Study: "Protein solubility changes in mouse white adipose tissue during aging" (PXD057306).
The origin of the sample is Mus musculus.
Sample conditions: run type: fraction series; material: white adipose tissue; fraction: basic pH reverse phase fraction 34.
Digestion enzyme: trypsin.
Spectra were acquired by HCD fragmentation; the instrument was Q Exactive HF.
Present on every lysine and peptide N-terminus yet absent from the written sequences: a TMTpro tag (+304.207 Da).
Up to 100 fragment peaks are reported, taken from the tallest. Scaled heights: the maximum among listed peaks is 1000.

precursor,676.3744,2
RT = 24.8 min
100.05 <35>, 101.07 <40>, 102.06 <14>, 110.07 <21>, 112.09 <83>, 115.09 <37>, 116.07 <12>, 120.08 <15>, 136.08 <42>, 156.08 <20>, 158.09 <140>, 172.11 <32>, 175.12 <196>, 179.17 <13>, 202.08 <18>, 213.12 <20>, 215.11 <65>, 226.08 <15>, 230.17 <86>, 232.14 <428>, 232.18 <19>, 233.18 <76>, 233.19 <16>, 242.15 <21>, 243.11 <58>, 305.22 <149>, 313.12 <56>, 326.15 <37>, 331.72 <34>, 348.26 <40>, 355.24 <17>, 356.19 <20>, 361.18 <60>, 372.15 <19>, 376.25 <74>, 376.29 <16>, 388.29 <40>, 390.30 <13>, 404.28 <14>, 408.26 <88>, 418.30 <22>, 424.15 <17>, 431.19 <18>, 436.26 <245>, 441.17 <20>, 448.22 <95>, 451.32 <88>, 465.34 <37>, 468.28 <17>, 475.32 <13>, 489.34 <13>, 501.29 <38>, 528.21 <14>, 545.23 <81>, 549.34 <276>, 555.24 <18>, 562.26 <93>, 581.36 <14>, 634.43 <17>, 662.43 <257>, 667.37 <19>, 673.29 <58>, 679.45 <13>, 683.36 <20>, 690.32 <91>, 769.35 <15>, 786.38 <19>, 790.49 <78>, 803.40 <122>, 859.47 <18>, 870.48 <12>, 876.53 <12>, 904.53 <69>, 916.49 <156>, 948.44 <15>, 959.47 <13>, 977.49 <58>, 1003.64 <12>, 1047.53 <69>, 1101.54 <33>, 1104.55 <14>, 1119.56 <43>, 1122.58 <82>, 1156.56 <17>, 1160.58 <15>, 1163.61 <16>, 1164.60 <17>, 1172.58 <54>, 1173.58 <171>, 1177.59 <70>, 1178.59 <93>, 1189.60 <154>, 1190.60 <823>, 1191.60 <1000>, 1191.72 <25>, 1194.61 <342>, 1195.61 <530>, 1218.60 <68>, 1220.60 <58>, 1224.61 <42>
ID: MLLQNSEGR (0.99)
PTMs: only the fixed ones
Formula: C50[13C]7H99N15[15N]2O18S
Precursor mass error: +6.8 ppm
Explained intensity: 37%
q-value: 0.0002
Taxon: Mus musculus
Peak annotations:
  175.12 y1
  232.14 y2
  361.18 y3
  448.22 y4
  562.26 y5
  690.32 y6
  803.40 y7
  916.49 y8
  436.26 b1
  549.34 b2
  662.43 b3
  790.49 b4
  904.53 b5
  158.09 y1-17
  215.11 y2-17
  431.19 y4-17
  545.23 y5-17
  673.29 y6-17
  786.38 y7-17
  408.26 a1
  634.43 a3
  876.53 a5
  667.37 parent-18^2+
  355.24 internal LLQ
  356.19 internal LQN
  101.07 immonium Q
  102.06 immonium E
  112.09 immonium R-17
  305.22 whole tag